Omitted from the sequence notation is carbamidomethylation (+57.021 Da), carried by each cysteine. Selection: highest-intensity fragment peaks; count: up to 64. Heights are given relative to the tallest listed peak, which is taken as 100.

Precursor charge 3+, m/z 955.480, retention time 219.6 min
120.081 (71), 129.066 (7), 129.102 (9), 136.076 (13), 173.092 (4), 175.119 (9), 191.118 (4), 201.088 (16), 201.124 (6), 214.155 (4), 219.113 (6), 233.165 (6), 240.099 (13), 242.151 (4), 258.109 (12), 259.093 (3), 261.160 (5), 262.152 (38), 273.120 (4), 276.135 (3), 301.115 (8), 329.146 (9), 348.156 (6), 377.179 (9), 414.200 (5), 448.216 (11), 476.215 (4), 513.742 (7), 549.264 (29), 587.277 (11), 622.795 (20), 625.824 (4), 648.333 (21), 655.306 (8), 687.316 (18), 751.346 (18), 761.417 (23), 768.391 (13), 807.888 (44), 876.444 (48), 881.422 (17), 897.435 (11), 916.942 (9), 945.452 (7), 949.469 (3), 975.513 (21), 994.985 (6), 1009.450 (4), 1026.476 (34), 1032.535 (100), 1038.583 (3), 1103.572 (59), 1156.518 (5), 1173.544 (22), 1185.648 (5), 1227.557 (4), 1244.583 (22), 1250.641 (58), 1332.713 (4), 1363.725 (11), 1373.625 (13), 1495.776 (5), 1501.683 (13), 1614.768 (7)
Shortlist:
1. PLESNNIEEFAEQLFAGVDLVTADSR - low
2. LPESNNIEEFAEQLFAGVDLVTADSR - very low
The peaks leave doubt about the order of one residue pair.
What each peak is (top candidate): 1032.535 y(10) | 120.081 imm F | 1103.572 y(11) | 1250.641 y(12) | 876.444 y(8) | 262.152 y(2) | 1026.476 b(9) | 549.264 y(5) | 761.417 y(7) | 1244.583 b(11) | 1173.544 b(10) | 975.513 y(9) | 648.333 y(6) | 201.088 int. AE | 240.099 int. EQ-H2O | 768.391 b(7) | 1373.625 b(12) | 1501.683 b(13) | 258.109 int. EQ | 897.435 b(8) | 1363.725 y(13) | 448.216 y(4) | 329.146 int. AEQ | 175.119 y(1) | 377.179 y(3) | 655.306 b(6) | 129.066 int. AG | 1614.768 b(14) | 219.113 int. FA | 233.165 int. LF-CO | 201.124 int. VT | 348.156 int. EFA | 261.160 int. LF | 1156.518 b(10)-NH3 | 191.118 int. FA-CO | 242.151 int. QL | 1009.450 b(9)-NH3 | 476.215 int. FAEQ | 173.092 int. TA | 214.155 int. QL-CO | 625.824 y(12)^2+ | 1227.557 b(11)-NH3 | 276.135 int. FAG | 949.469 prec-H2O^3+ | 259.093 int. EE

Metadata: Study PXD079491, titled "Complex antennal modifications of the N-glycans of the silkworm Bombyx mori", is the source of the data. The material is from Bombyx mori. Digestion of the proteins employed trypsin. Instrument = Q Exactive HF; fragmentation = HCD.